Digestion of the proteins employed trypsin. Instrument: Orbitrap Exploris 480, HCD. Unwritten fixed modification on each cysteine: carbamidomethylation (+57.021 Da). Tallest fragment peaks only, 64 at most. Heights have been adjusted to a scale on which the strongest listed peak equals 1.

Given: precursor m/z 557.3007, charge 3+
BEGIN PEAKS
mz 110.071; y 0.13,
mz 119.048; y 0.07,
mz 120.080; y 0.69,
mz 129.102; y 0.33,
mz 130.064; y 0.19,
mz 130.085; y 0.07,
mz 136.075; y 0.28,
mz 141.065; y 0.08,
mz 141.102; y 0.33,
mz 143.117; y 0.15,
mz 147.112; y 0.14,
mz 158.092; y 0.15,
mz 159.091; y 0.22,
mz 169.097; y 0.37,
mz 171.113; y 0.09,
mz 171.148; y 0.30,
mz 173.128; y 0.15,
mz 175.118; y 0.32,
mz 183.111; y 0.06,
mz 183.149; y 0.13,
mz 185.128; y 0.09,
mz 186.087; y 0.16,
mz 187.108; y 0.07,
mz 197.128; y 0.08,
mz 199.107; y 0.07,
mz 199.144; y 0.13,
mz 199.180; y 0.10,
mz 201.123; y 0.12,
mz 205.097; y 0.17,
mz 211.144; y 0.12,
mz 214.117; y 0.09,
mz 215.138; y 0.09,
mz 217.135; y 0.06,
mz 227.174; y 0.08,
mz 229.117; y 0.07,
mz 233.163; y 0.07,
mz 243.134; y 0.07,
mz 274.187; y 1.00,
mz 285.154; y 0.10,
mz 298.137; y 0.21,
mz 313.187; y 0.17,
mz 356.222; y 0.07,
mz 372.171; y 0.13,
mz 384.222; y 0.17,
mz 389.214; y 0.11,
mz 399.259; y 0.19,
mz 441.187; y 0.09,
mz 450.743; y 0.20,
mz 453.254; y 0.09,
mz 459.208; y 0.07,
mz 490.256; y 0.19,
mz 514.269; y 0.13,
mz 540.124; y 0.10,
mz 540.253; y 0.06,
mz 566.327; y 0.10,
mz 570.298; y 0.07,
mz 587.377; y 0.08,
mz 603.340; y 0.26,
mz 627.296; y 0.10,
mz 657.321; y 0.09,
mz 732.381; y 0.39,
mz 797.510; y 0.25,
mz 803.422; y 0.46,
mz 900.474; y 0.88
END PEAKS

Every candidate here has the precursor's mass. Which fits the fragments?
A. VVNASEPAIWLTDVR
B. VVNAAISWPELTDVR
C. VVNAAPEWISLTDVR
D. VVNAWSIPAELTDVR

VVNAWSIPAELTDVR, choice D. Tally of matched b and y ions: 8 for A, 9 for B, 8 for C and 13 for D.

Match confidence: 99%
Identified fragments: 141.102 = internal PA-CO, 158.092 = y(1)-NH3+, 159.091 = immonium W, 169.097 = internal PA, 171.148 = a(2)+, 173.128 = internal SI-CO, 175.118 = y(1)+, 183.111 = internal SI-H2O, 183.149 = internal IP-CO, 186.087 = internal NA, 197.128 = internal LT-H2O, 199.144 = b(2)+, 201.123 = internal SI, 211.144 = internal IP, 214.117 = internal VN, 215.138 = internal LT, 243.134 = internal EL, 274.187 = y(2)+, 285.154 = internal VNA, 298.137 = internal PAE, 313.187 = b(3)+, 384.222 = b(4)+, 389.214 = y(3)+, 450.743 = y(8)++, 459.208 = internal ELTD, 490.256 = y(4)+, 570.298 = b(5)+, 603.340 = y(5)+, 627.296 = internal PAELTD, 732.381 = y(6)+, 803.422 = y(7)+, 900.474 = y(8)+